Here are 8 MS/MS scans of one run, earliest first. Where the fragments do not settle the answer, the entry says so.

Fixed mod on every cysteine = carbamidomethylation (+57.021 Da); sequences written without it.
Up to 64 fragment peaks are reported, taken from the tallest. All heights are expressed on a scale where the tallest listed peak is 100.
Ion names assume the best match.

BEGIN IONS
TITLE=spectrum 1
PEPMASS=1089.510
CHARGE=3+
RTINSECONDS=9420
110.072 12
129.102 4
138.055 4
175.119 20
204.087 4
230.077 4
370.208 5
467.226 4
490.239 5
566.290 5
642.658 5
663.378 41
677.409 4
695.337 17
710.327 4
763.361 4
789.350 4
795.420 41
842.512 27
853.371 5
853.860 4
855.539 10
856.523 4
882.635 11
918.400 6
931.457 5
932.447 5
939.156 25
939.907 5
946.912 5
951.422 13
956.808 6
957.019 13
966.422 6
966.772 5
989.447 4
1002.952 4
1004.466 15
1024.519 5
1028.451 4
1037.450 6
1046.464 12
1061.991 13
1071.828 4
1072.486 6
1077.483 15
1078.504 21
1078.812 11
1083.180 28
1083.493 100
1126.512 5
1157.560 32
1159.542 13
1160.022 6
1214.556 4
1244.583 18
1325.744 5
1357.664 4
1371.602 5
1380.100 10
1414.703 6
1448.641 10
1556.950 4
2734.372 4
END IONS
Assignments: y1+ at 175.119, y3+ at 467.226, y4+ at 566.290, y5+ at 695.337, y7+ at 931.457, y9+ at 1157.560, y10+ at 1244.583, y11+ at 1357.664, y12+ at 1414.703, y18++ at 1061.991, y24++ at 1380.100, y25++ at 1448.641, b3+ at 370.208, y13-NH3++ at 763.361, y21-NH3++ at 1214.556, y24-NH3++ at 1371.602, b4-NH3+ at 490.239, b9-NH3+ at 989.447, b10-NH3+ at 1126.512, b14-NH3++ at 789.350, b15-H2O++ at 853.371, b15-NH3++ at 853.860, b18-NH3++ at 1002.952, b19-NH3++ at 1046.464, precursor-H2O+++ at 1083.180, precursor-NH3+++ at 1083.493, imm. H at 110.072
Putative IDs:
- QQLHGQEQGHHGQEEQGLSPEHVEVYER selected as M+1 - 90%
Formula: C137H205N45O49
Monoisotopic mass: 3264.4933 Da
Taxon: Homo sapiens

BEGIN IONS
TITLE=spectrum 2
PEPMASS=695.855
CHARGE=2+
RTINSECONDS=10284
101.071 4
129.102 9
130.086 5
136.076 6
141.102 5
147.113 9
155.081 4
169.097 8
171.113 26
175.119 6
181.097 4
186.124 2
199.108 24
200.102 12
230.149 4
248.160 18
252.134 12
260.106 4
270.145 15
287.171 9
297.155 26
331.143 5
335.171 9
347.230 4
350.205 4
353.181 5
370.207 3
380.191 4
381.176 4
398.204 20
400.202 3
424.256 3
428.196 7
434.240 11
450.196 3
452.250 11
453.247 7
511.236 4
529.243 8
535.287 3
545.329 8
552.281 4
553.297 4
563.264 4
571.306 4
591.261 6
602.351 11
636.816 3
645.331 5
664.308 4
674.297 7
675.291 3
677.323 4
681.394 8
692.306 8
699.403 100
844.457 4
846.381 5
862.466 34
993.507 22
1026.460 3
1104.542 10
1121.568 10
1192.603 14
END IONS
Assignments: y1+ at 147.113, y2+ at 248.160, y3+ at 347.230, y5+ at 545.329, y6+ at 602.351, y7+ at 699.403, y7++ at 350.205, y8+ at 862.466, y9+ at 993.507, y10+ at 1121.568, y11+ at 1192.603, y12++ at 645.331, b2+ at 199.108, b3+ at 270.145, b4+ at 398.204, b5+ at 529.243, b6+ at 692.306, b8+ at 846.381, y1-H2O+ at 129.102, y1-NH3+ at 130.086, y2-H2O+ at 230.149, y7-H2O+ at 681.394, y8-H2O+ at 844.457, y10-NH3+ at 1104.542, y10-H2O++ at 552.281, y12-NH3++ at 636.816, b2-H2O+ at 181.097, b3-H2O+ at 252.134, b4-H2O+ at 380.191, b4-NH3+ at 381.176, b5-H2O+ at 511.236, b6-H2O+ at 674.297, a2+ at 171.113, a4+ at 370.207, a6+ at 664.308, int(PA-CO) at 141.102, int(PG) at 155.081, int(PA) at 169.097, int(AQ) at 200.102, int(QM) at 260.106, int(PAQ) at 297.155, int(AQM) at 331.143, int(PGPT) at 353.181, int(PAQM) at 428.196, int(PGPTV) at 452.250, int(PGPTVT) at 553.297, int(PAQMY) at 591.261, imm. Q at 101.071, imm. Y at 136.076
Putative IDs:
- TPAQMYPGPTVTK - 99%
Formula: C62H99N15O19S
Monoisotopic mass: 1389.6962 Da
Taxon: Homo sapiens

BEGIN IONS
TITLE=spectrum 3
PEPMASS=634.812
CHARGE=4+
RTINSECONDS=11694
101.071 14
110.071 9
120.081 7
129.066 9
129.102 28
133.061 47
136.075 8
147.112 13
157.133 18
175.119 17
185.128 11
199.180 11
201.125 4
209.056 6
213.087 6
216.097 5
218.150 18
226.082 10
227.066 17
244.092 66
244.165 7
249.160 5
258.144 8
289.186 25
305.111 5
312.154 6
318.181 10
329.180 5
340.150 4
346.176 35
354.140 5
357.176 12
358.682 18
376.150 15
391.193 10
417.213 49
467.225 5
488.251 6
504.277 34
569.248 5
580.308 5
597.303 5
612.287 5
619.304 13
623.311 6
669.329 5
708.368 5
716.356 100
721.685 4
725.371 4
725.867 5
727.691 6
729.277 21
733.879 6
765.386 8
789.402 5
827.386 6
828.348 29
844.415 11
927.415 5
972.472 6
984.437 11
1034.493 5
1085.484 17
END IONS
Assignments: y1+ at 175.119, y3+ at 391.193, y4+ at 504.277, y5+ at 619.304, y6+ at 716.356, y6++ at 358.682, y7+ at 844.415, y8+ at 972.472, b2+ at 244.092, b3+ at 357.176, y7-NH3+ at 827.386, b2-H2O+ at 226.082, b2-NH3+ at 227.066, b3-NH3+ at 340.150, a2+ at 216.097, a3+ at 329.180, int(SEH) at 354.140, int(LSEH) at 467.225, imm. Q at 101.071, imm. H at 110.071
Putative IDs:
- DQLLSEHLQKDEQQQPDLSER - 90%
Formula: C105H170N32O41
Monoisotopic mass: 2535.2201 Da
Taxon: Homo sapiens

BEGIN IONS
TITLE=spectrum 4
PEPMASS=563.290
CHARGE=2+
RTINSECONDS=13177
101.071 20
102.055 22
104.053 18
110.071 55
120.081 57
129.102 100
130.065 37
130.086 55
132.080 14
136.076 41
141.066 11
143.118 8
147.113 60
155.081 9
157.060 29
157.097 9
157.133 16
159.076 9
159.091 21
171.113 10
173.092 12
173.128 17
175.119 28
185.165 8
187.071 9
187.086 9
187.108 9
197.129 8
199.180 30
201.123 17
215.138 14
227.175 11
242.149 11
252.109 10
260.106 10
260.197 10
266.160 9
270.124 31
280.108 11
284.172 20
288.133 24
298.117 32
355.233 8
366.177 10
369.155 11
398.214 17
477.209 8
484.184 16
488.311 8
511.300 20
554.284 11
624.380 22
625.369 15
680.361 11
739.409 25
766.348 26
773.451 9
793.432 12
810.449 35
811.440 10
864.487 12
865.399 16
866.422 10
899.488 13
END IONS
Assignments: y1+ at 147.113, y2+ at 284.172, y3+ at 398.214, y4+ at 511.300, y5+ at 624.380, y6+ at 739.409, y7+ at 810.449, y1-H2O+ at 129.102, y1-NH3+ at 130.086, y2-H2O+ at 266.160, y7-NH3+ at 793.432, b2-H2O+ at 298.117, b3-H2O+ at 369.155, b4-H2O+ at 484.184, a1+ at 102.055, a2+ at 288.133, precursor-H2O++ at 554.284, imm. H at 110.071, imm. W at 159.091
Putative IDs:
- EWADILNHK - 99%
Formula: C51H76N14O15
Monoisotopic mass: 1124.5615 Da
Taxon: Homo sapiens

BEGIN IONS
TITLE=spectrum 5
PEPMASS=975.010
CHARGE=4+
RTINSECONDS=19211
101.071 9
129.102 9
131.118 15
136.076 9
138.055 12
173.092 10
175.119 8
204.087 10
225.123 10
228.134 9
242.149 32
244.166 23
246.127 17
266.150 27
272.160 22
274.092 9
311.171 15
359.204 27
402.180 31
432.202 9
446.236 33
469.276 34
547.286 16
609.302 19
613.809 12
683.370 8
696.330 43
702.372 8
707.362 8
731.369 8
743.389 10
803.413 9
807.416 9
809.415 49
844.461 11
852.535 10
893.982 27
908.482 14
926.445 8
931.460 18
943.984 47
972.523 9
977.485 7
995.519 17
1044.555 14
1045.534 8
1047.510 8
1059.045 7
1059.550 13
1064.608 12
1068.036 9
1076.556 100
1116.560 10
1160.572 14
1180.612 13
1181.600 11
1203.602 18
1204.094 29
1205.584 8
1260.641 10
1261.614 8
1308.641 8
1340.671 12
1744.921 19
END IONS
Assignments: y1+ at 175.119, y3+ at 359.204, y4+ at 446.236, y5+ at 609.302, y6+ at 696.330, y7+ at 809.415, y8+ at 908.482, y9+ at 995.519, y15++ at 803.413, y18++ at 943.984, y21++ at 1076.556, b2+ at 173.092, b3+ at 272.160, b17+ at 1744.921, y13-H2O++ at 702.372, y21-NH3++ at 1068.036, b7-H2O+ at 683.370, b15-H2O++ at 743.389, b16-H2O++ at 807.416, a3+ at 244.166, int(VQ) at 228.134, int(QI) at 242.149, int(PPA) at 266.150, int(PPAPPS) at 547.286, imm. Q at 101.071, imm. Y at 136.076
Putative IDs:
- TAVVQTTPPHDLAATQIPPAPPSPSIQGQSVLSYSPSR selected as M+1 - 90%
Formula: C172H275N47O56
Monoisotopic mass: 3895.0116 Da
Taxon: Homo sapiens

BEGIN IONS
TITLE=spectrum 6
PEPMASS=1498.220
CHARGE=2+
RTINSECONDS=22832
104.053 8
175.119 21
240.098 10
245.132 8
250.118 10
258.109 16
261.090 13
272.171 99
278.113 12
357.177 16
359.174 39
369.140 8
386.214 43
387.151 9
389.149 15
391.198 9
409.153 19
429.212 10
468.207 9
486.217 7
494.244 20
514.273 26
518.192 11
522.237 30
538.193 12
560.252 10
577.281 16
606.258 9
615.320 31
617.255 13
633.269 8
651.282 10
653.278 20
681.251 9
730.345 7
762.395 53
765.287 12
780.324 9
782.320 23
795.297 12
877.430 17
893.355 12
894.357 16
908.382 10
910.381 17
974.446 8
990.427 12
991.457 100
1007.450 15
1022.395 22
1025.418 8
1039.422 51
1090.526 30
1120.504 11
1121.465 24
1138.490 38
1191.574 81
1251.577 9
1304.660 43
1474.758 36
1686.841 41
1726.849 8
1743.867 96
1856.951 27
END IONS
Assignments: y1+ at 175.119, y2+ at 272.171, y3+ at 386.214, y4+ at 514.273, y5+ at 615.320, y6+ at 762.395, y8+ at 991.457, y9+ at 1090.526, y10+ at 1191.574, y11+ at 1304.660, y13+ at 1474.758, y15+ at 1686.841, y16+ at 1743.867, y17+ at 1856.951, b2+ at 245.132, b3+ at 359.174, b4+ at 522.237, b5+ at 653.278, b6+ at 782.320, b7+ at 910.381, b8+ at 1039.422, b9+ at 1138.490, b10+ at 1251.577, y16-NH3+ at 1726.849, b6-NH3+ at 765.287, b7-NH3+ at 893.355, b8-NH3+ at 1022.395, b9-NH3+ at 1121.465, a4+ at 494.244, int(EQ-H2O) at 240.098, int(NY-CO) at 250.118, int(EQ) at 258.109, int(ME) at 261.090, int(NY) at 278.113, int(QEV) at 357.177, int(EQE-H2O) at 369.140, int(EQE) at 387.151, int(MEQ) at 389.149, int(LNY) at 391.198, int(NYM) at 409.153, int(EQEV) at 486.217, int(MEQE) at 518.192, int(NYME) at 538.193, imm. M at 104.053, b7-NH3+ 13C at 894.357
Putative IDs:
- MLNYMEQEVIGPDGIITVNDFTQNPR selected as M+1 - 90%
Formula: C130H204N34O43S2
Monoisotopic mass: 2993.4263 Da
Taxon: Homo sapiens

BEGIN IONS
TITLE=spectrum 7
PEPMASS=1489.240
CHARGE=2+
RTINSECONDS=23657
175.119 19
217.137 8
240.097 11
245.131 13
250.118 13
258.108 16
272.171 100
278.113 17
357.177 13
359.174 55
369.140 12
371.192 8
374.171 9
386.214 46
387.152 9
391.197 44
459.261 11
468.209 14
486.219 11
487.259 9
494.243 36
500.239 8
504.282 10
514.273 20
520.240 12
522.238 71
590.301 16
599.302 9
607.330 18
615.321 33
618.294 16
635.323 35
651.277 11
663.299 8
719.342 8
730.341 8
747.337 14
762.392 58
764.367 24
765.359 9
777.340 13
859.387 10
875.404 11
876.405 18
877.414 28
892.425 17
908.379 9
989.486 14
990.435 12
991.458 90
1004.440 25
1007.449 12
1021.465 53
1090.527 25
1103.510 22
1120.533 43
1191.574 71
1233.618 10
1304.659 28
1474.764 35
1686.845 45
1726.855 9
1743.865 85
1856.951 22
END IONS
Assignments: y1+ at 175.119, y2+ at 272.171, y3+ at 386.214, y4+ at 514.273, y5+ at 615.321, y6+ at 762.392, y7+ at 877.414, y8+ at 991.458, y9+ at 1090.527, y10+ at 1191.574, y11+ at 1304.659, y13+ at 1474.764, y15+ at 1686.845, y16+ at 1743.865, y17+ at 1856.951, b2+ at 245.131, b3+ at 359.174, b4+ at 522.238, b5+ at 635.323, b6+ at 764.367, b7+ at 892.425, b8+ at 1021.465, b9+ at 1120.533, b10+ at 1233.618, b5-NH3+ at 618.294, b6-NH3+ at 747.337, b7-NH3+ at 875.404, b8-NH3+ at 1004.440, b9-NH3+ at 1103.510, a2+ at 217.137, a4+ at 494.243, a5+ at 607.330, int(EQ-H2O) at 240.097, int(NY-CO) at 250.118, int(EQ) at 258.108, int(NY) at 278.113, int(QEV) at 357.177, int(EQE-H2O) at 369.140, int(IEQ) at 371.192, int(EQE) at 387.152, int(LNY) at 391.197, int(EQEV) at 486.219, int(IEQE) at 500.239, int(LNYI) at 504.282, int(NYIE) at 520.240, b7-NH3+ 13C at 876.405
Putative IDs:
- MLNYIEQEVIGPDGLITVNDFTQNPR selected as M+1 - 90%
Formula: C131H206N34O43S
Monoisotopic mass: 2975.4699 Da
Taxon: Homo sapiens

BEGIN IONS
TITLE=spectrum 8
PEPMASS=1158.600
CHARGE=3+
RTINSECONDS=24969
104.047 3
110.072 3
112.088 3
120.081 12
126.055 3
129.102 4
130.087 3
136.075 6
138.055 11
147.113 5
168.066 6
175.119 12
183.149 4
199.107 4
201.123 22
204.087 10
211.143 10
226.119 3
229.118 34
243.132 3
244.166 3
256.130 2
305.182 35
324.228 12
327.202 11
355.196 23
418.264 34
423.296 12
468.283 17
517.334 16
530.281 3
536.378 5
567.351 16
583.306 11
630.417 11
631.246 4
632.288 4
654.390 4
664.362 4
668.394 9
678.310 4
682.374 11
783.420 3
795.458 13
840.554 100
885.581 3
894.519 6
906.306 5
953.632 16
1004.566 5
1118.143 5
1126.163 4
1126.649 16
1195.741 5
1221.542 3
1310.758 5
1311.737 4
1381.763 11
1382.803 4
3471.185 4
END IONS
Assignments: y1+ at 147.113, y3+ at 305.182, y4+ at 418.264, y5+ at 517.334, y6+ at 630.417, y8+ at 840.554, y9+ at 953.632, y11+ at 1195.741, y12+ at 1310.758, b2+ at 229.118, b6+ at 583.306, b7+ at 682.374, b8+ at 795.458, b9+ at 894.519, y1-H2O+ at 129.102, y1-NH3+ at 130.087, b7-H2O+ at 664.362, a2+ at 201.123, int(IP-CO) at 183.149, int(PT) at 199.107, int(IP) at 211.143, int(PTG) at 256.130, int(IPL) at 324.228, int(VPTG) at 355.196, int(PLLV) at 423.296, int(PTGVL) at 468.283, int(PLLVI) at 536.378, int(PTGVLV) at 567.351, imm. F at 120.081, imm. Y at 136.075
Putative IDs:
- DLVPTGVLVTNGDYDQEQFADNQIPLLVIGTK selected as M+1 - 80%
- DLVPTGVLVTN(deam)GDYDQEQFADNQIPLLVIGTK - 5%
Taxon: Homo sapiens

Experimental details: The sample was sourced from Homo sapiens. Conditions of this sample: material: ejaculated spermatozoa. Proteins were proteolysed with trypsin. The technique used to fragment the peptides was HCD.